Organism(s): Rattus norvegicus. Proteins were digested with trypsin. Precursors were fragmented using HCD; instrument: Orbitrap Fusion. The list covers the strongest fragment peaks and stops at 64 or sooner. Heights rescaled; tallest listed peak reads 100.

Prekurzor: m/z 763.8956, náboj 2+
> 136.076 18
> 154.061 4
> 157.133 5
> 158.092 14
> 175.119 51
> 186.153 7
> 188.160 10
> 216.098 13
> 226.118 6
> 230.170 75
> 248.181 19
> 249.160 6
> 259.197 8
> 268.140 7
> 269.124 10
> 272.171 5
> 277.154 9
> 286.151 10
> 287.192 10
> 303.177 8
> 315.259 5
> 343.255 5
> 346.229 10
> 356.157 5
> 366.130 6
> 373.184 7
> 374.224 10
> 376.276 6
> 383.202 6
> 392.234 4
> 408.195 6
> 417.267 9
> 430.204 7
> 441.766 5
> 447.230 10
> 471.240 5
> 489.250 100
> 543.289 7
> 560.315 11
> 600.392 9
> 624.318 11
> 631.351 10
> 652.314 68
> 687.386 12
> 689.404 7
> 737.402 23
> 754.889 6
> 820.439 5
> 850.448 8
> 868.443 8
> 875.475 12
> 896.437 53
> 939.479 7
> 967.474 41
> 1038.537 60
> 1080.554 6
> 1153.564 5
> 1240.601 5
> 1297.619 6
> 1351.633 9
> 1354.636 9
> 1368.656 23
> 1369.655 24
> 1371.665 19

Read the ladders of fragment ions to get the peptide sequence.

The precursor at m/z 763.8956 with charge 2+ has a neutral mass of 1525.777 Da.

We read the y series from the C-terminus, starting from water plus a proton (19.018):
y1 175.119: +156.101 = R
y2 303.177: +128.058 = Q
y4 447.230: +144.053 = possibly G + S
y5 560.315: +113.085 = L/I
y6 631.351: +71.036 = A
y8 875.475: +244.124 = possibly F + P, or L/I + M
y9 1038.537: +163.062 = Y
y10 1153.564: +115.027 = D
y11 1240.601: +87.037 = S
Taking the last y ion from MH+ leaves 286.18 = G with the terminal +229.16

b ions: N-terminus first, starting mass one proton (1.007):
b1 287.192: +286.185 = G with the terminal +229.16
b2 374.224: +87.032 = S
b3 489.250: +115.026 = D
b4 652.314: +163.064 = Y
b6 896.437: +244.123 = possibly F + P, or L/I + M
b7 967.474: +71.037 = A
b8 1080.554: +113.080 = L/I

Putting the steps together: (+229.16)-GSDY(244.123 Da)AL(144.053 Da)QR. This is not a full sequence. Any L could be I.

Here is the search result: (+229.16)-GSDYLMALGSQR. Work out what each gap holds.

LM accounts for the 244.123 gap (calc. 244.125).
GS accounts for the 144.053 gap (calc. 144.053).
Total: 1525.776 Da calculated, 1525.777 Da from the precursor.

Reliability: very strong, 99%
Labelled peaks: y1 (175.119), y2 (303.177), y4 (447.230), y5 (560.315), y6 (631.351), y8 (875.475), y9 (1038.537), y10 (1153.564), y11 (1240.601), b1 (287.192), b2 (374.224), b3 (489.250), b4 (652.314), b6 (896.437), b7 (967.474), b8 (1080.554), y1-NH3 (158.092), y2-NH3 (286.151), y3-NH3 (373.184), y4-NH3 (430.204), y5-NH3 (543.289), b3-H2O (471.240), a1 (259.197), a2 (346.229), a4 (624.318), a6 (868.443), a7 (939.479), p-H2O 2+ (754.889), int(SQ) (216.098), int(YL-CO) (249.160), int(YL) (277.154), int(SDY) (366.130), int(YLM) (408.195), imm. Y (136.076), intact tag (230.170)